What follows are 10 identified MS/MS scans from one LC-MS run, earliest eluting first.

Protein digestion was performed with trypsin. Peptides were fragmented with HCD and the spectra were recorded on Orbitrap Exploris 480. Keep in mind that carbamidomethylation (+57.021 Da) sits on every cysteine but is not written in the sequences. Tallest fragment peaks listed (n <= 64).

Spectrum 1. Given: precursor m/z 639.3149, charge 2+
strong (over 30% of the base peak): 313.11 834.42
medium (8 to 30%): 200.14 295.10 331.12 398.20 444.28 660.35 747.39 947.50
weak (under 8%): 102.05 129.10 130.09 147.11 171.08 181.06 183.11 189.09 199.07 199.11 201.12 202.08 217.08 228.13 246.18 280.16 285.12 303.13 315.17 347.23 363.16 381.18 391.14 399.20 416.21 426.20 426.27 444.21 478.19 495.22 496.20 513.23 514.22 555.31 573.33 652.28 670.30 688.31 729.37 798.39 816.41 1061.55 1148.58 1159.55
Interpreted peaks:
y1 +K 147.11
y2 +V 246.18
y3 +T 347.23
y4 +P 444.28
y5 +E 573.33
y6 +S 660.35
y7 +S 747.39
y8 +S 834.42
y9 +I 947.50
y10 +N 1061.55
y11 +S 1148.58
b2 +ES 217.08
b3 +N 331.12
b4 +I 444.21
y1-H2O 129.10
y1-NH3 130.09
y4-H2O 426.27
y5-H2O 555.31
y7-H2O 729.37
y8-H2O 816.41
b2-H2O 199.07
b3-H2O 313.11
b4-H2O 426.20
b5-H2O 513.23
a1 102.05
a2 189.09
a3 303.13
a4 416.21
internal IS-H2O 183.11
internal PT 199.11
internal NI-CO 200.14
internal IS 201.12
internal SN 202.08
internal NI 228.13
internal SNI 315.17
internal SSSE 391.14
Potential peptides:
* ESNISSSEPTVK 99%
Modifications: none | Share of listed intensity explained: 84% | Observed mass: 1276.615 Da

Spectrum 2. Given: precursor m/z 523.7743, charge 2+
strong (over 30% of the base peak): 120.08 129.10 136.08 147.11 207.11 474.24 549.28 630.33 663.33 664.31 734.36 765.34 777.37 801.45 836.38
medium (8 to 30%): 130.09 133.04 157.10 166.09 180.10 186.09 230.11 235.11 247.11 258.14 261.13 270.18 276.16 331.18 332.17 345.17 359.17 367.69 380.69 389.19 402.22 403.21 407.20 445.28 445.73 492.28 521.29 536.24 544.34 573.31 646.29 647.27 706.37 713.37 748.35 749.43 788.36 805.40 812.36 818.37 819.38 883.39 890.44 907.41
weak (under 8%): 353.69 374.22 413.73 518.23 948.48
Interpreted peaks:
y3 +NNR 403.21
y6 +GVA 630.33
y7 +M[+15.9949] 777.37
y7^2+ 389.19
y8 +I 890.44
y8^2+ 445.73
b2 +GV 157.10
b3 +I 270.18
b5 +M[+15.9949]G 474.24
b6 +V 573.31
y7-CH4SO 713.37
y8-CH4SO^2+ 413.73
a2 129.10
Potential peptides:
* GVIM[+15.9949]GVANNR 99%
Modifications: oxidation on M4 | Share of listed intensity explained: 26% | Observed mass: 1045.534 Da
Looks chimeric with: VM[+15.9949]EQVGAGIK (2+, m/z 524.27): y1 147.11, b2 247.11, y5 445.28, b8 788.36, y8 801.45, y9 948.48

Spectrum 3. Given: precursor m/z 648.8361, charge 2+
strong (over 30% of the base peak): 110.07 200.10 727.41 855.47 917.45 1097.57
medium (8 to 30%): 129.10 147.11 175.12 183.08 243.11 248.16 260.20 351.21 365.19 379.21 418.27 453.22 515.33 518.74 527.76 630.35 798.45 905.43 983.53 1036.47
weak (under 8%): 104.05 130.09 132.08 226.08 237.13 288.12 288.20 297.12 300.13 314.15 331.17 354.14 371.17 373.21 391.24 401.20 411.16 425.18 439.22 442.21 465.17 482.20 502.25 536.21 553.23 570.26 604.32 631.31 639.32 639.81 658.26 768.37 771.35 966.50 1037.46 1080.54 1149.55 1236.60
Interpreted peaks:
y1 +R 175.12
y2 +I 288.20
y5 +GAV 515.33
y6 +D 630.35
y7 +P 727.41
y8 +A 798.45
y9 +G 855.47
y10 +Q 983.53
y11 +N 1097.57
b2 +AQ 200.10
b3 +N 314.15
b4 +Q 442.21
b6 +GA 570.26
y10-NH3 966.50
y11-NH3 1080.54
b2-NH3 183.08
b3-NH3 297.12
b4-NH3 425.18
b5-NH3 482.20
internal QN 243.11
internal NQG 300.13
internal QNQ 371.17
Potential peptides:
* AQNQGAPDGAVIR 99%
Modifications: none | Share of listed intensity explained: 50% | Observed mass: 1295.658 Da

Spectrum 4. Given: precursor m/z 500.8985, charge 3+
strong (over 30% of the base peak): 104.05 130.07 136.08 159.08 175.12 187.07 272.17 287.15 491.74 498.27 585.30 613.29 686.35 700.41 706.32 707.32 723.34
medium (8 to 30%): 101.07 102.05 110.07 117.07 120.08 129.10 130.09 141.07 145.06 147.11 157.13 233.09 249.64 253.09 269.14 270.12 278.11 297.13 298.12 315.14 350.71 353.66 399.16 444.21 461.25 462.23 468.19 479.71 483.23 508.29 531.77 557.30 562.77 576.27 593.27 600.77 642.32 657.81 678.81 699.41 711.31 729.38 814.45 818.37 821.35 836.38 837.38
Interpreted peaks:
y1 +R 175.12
y4 +FVS 508.29
y9^2+ 562.77
y10^2+ +T 613.29
y11^2+ +M 678.81
y12^2+ +G 707.32
b2 +SG 145.06
a2 117.07
imm(E) 102.05
imm(M) 104.05
imm(F) 120.08
Potential peptides:
* SGMTTRDEDFVSR 99%
Modifications: none | Share of listed intensity explained: 19% | Observed mass: 1499.674 Da

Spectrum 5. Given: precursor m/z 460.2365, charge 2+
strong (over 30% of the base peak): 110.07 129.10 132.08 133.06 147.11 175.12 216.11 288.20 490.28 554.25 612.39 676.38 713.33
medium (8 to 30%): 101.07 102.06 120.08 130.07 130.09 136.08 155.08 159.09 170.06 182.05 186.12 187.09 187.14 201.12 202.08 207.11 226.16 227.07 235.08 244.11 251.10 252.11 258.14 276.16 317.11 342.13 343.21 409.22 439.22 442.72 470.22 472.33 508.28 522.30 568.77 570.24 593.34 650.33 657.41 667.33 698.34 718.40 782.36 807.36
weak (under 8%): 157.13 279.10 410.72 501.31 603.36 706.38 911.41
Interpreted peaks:
y1 +R 175.12
y3 +AP 343.21
y4 +F 490.28
y5 +L 603.36
y6 +D 718.40
b2 +SN 202.08
b3 +D 317.11
imm(F) 120.08
Potential peptides:
* SNDLFAPR 90%
Modifications: none | Share of listed intensity explained: 12% | Observed mass: 918.458 Da

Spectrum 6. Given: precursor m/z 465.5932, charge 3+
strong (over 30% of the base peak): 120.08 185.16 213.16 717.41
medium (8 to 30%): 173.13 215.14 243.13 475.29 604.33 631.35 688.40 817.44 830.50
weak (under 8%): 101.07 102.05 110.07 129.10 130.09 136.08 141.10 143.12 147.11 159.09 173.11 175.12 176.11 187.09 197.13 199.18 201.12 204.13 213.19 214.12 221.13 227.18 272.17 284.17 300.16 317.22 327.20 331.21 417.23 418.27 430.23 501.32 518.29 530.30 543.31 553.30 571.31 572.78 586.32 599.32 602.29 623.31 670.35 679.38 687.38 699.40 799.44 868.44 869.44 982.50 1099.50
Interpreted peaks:
y1 +K 147.11
y2 +H 284.17
y5 +LSD 599.32
y5^2+ 300.16
y6 +A 670.35
y8 +PT 868.44
y9 +N 982.50
b2 +TV 201.12
y1-H2O 129.10
y1-NH3 130.09
a2 173.13
imm(H) 110.07
Potential peptides:
* TVLVNPTALSDHK 90%
Modifications: none | Share of listed intensity explained: 13% | Observed mass: 1393.758 Da
Looks chimeric with: VILEGTGLK (2+, m/z 465.29): b2 213.16, y3 317.22, y4 418.27, y5 475.29, y6 604.33, y7 717.41, y8 830.50

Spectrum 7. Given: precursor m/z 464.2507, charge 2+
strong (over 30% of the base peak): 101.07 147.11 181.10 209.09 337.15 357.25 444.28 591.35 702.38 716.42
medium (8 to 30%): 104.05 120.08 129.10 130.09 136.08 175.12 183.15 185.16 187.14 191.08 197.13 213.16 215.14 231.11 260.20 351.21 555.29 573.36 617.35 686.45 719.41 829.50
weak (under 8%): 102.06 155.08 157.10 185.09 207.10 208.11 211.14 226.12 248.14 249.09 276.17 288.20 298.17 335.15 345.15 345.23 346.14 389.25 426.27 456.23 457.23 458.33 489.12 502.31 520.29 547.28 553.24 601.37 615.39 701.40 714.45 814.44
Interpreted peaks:
y1 +K 147.11
y2 +L 260.20
y3 +P 357.25
y4 +S 444.28
y5 +F 591.35
y6 +Q 719.41
b2 +[-17.0265]-QP 209.09
b3 +Q 337.15
y1-H2O 129.10
y1-NH3 130.09
y4-H2O 426.27
y6-H2O 701.40
y6-NH3 702.38
y6-H2O^2+ 351.21
b2-H2O 191.08
b5-H2O 553.24
a2 181.10
internal SP-CO 157.10
internal PL-CO 183.15
internal SP 185.09
internal PL 211.14
internal PQ 226.12
internal SPL 298.17
imm(Q) 101.07
imm(F) 120.08
Potential peptides:
* [-17.0265]-QPQFSPLK 99%
Modifications: cyclisation to pyroglutamate on the N-terminus | Share of listed intensity explained: 67% | Observed mass: 926.487 Da

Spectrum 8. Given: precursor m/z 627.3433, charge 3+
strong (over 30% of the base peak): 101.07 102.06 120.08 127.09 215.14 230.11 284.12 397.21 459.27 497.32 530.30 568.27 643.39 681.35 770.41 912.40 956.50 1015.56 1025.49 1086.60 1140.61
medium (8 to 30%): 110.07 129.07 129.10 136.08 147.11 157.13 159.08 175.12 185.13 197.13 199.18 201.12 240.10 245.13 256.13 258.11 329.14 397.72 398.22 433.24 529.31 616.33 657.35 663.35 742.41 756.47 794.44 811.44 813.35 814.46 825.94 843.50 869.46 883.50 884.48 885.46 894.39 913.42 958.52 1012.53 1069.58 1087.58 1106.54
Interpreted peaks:
y1 +R 175.12
y4 +GNL 459.27
y5 +A 530.30
y6 +L 643.39
y7 +L 756.47
y8 +S 843.50
y9 +D 958.52
y10 +G 1015.56
y11 +A 1086.60
b3 +QAE 329.14
b6 +PAA 568.27
b7 +I 681.35
b8 +L 794.44
y11-NH3 1069.58
b7-H2O 663.35
b12-H2O 1106.54
a1 101.07
imm(E) 102.06
Potential peptides:
* QAEPAAILAGDSLLAGNLR 90%
* QAEPAAILAGDSLLAGNIR 5%
Mass alone cannot separate the I and L versions.
Modifications: none | Share of listed intensity explained: 39% | Observed mass: 1879.008 Da

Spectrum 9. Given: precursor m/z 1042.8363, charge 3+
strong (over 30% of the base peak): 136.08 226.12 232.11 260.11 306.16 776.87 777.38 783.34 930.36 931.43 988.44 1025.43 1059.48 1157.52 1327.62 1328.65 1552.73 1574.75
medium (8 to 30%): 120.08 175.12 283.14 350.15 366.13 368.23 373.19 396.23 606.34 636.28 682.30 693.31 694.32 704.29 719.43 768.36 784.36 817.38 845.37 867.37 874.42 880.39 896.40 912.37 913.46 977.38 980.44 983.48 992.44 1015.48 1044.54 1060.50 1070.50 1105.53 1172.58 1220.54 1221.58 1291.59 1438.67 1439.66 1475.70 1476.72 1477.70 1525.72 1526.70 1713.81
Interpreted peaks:
y1 +R 175.12
y2 +M 306.16
y5 +TND 636.28
y6 +F 783.34
y8 +SI 983.48
y9 +S 1070.50
y10 +S 1157.52
y12 +GL 1327.62
y14 +PQ 1552.73
y14^2+ 776.87
y26^2+ 1438.67
b3 +YSD 366.13
b13 1475.70
b14 +V 1574.75
b22^2+ 1172.58
b27^2+ 1476.72
y14-NH3^2+ 768.36
b12-NH3^2+ 694.32
internal PQ 226.12
internal PQG 283.14
internal AVPQ 396.23
imm(F) 120.08
imm(Y) 136.08
Potential peptides:
* YSDFDEVLALHNAVPQGLSSSIFTNDMR 90%
Modifications: none | Share of listed intensity explained: 46% | Observed mass: 3125.487 Da

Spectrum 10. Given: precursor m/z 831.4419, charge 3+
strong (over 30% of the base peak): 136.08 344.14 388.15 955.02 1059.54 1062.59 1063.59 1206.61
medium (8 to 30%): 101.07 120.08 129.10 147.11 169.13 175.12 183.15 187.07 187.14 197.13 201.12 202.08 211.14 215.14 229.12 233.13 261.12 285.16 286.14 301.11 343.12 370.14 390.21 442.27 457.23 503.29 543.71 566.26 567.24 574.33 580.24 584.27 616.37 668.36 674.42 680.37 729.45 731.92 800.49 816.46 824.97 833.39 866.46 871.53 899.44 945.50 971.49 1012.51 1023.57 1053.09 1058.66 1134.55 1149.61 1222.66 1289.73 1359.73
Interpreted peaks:
y1 +K 147.11
y6 674.42
y10 1058.66
y16^2+ 824.97
y18^2+ +PY 955.02
y20^2+ +PV 1053.09
b2 +AD 187.07
b3 +N 301.11
b4 +S 388.15
b6 +PV 584.27
y1-H2O 129.10
y16-NH3^2+ 816.46
b4-H2O 370.14
b6-H2O 566.26
b6-NH3 567.24
internal PYFGD 580.24
imm(Q) 101.07
imm(F) 120.08
imm(Y) 136.08
Potential peptides:
* ADNSPVPYFGDASISALLTGLQKK 90%
Modifications: none | Share of listed intensity explained: 31% | Observed mass: 2491.304 Da
Looks chimeric with: DLDLFNEELALTNR (2+, m/z 831.92): y1 175.12, b2 229.12, b3 344.14, y3 390.21, b4 457.23, y4 503.29, y5 574.33, y8 945.50, y9 1059.54, y10 1206.61